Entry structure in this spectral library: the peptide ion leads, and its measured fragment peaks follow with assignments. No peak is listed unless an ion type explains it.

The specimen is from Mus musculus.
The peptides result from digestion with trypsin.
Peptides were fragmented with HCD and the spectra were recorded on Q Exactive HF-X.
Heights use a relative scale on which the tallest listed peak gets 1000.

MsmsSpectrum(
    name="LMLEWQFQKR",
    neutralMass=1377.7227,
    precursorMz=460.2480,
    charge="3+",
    mz=[217.137,303.213,431.273,446.743,502.263,567.807,578.341,633.329,706.397,892.478,1021.515,1134.609],
    rel_int=[1000,95,132,190,196,196,369,93,338,360,167,23],
    label=["a2","y2","y3","y6²⁺","y7-H2O²⁺","y8²⁺","y4","y9²⁺","y5","y6","y7","y8"]
)
Certainty: 99%